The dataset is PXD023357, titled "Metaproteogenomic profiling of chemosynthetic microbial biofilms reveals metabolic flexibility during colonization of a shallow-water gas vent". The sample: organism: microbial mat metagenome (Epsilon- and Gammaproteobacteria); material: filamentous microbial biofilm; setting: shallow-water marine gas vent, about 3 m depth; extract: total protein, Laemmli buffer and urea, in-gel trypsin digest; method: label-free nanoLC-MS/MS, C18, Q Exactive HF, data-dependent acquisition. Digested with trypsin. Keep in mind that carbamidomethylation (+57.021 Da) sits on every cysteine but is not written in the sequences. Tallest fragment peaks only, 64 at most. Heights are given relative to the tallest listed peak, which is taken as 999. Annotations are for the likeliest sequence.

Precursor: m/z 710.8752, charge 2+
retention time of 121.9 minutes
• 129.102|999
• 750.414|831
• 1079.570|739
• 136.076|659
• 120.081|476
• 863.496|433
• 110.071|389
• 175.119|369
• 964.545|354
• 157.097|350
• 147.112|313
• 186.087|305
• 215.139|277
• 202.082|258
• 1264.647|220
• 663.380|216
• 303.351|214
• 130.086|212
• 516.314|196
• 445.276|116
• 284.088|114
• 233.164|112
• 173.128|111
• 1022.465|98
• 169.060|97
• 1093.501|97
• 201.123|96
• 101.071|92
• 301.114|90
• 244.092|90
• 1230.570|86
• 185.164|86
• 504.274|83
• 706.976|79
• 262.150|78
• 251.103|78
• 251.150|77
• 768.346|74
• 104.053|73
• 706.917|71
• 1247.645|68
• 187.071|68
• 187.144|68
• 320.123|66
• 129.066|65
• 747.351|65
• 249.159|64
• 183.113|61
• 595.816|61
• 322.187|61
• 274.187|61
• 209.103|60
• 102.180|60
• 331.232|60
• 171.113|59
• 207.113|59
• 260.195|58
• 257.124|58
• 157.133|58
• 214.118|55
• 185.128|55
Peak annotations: imm. Q = 101.07, imm. F = 120.08, a2 = 129.10, y1-NH3 = 130.09, y1 = 147.11, b2 = 157.10, internal AL-CO = 157.13, internal LS-CO = 173.13, internal LS-H2O = 183.11, internal AL = 185.13, internal GQ = 186.09, internal TL-CO = 187.14, internal LS = 201.12, b3 = 214.12, internal TL = 215.14, internal QD = 244.09, internal ANA = 257.12, y2 = 260.20, internal GQD = 301.11, y3 = 331.23, y4 = 445.28, y5 = 516.31, y6 = 663.38, y7 = 750.41, y8 = 863.50, y9 = 964.55, y10 = 1079.57, y12 = 1264.65
Best match: GVGQDTLSFANALK
How sure: 99%
Not ruled out: none close
Modified residues: none
Explained intensity: 64%
Bonds covered: 12 of 13
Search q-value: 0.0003
Measured neutral mass: 1419.736 Da
Order not shown by the fragments: G1-V2